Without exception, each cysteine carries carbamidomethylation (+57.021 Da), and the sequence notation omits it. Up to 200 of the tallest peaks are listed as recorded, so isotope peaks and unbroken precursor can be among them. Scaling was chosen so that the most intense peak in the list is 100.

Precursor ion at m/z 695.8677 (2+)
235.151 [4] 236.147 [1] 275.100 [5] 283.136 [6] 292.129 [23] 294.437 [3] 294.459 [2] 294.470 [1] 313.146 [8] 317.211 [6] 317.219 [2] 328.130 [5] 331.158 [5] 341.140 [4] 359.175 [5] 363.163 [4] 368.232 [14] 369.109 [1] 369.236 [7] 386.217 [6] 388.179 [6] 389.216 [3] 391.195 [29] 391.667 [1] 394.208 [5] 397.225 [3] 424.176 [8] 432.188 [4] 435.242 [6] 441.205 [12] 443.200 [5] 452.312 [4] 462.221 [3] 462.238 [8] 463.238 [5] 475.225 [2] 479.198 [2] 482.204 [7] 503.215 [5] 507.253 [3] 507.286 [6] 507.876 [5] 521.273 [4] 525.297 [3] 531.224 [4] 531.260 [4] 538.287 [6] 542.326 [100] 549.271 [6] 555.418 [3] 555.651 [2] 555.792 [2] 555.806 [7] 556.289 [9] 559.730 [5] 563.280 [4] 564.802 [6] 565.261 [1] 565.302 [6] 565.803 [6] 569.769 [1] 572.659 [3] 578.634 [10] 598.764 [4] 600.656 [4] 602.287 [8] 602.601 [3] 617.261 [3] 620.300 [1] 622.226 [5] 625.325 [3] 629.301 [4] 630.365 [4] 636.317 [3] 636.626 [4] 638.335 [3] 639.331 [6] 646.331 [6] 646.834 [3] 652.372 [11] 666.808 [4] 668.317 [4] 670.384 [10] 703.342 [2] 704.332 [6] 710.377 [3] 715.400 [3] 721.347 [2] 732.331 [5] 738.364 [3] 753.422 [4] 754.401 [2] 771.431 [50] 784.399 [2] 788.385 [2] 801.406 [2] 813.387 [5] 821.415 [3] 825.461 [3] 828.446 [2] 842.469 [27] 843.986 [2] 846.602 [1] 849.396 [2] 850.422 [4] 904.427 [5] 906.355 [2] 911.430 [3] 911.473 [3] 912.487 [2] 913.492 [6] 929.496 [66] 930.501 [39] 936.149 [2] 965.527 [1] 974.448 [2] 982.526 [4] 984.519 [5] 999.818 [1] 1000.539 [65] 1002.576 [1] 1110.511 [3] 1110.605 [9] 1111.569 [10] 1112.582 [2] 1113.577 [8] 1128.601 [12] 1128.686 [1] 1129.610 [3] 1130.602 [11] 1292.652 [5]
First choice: VYQASATQPQGLK (0.99)
Formula: C61H99N17O20; Error: -3.1 ppm; Share of listed intensity explained: 61%; Bond coverage: 9 of 12; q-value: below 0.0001; Species: Bos taurus; Neutral mass: 1389.721 Da; Residues whose order the peaks leave open: P9-Q10, G11-K13
Peak identities: internal-PQG 283.136, internal-YQ 292.129, y3 317.219, internal-ASAT 331.158, internal-YQA 363.163, y7^2+ 386.217, internal-SATQ 388.179, b3 391.195, b4 462.238, b4 isotope 463.238, y5-NH3 525.297, b5-H2O 531.260, y5 542.326, b5 549.271, y11-H2O^2+ 555.792, y11-NH3^2+ 556.289, y11^2+ 564.802, y11^2+ isotope 565.302, y11^2+ 2nd isotope 565.803, b6-H2O 602.287, b6 620.300, y12^2+ 646.331, y12^2+ isotope 646.834, y6 670.384, b7-H2O 703.342, b7-NH3 704.332, b7 721.347, y7-H2O 753.422, y7-NH3 754.401, y7 771.431, a8 821.415, y8 842.469, b8 849.396, y9-NH3 912.487, y9 929.496, y9 isotope 930.501, y10-H2O 982.526, y10 1000.539, y11-NH3 1111.569, y11-NH3 isotope 1112.582, y11 1128.601, y11 isotope 1129.610

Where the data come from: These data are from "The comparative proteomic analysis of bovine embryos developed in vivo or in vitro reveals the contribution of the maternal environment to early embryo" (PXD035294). The sample was obtained from Bos taurus. The sample was digested using trypsin. The mass spectrometer was timsTOF.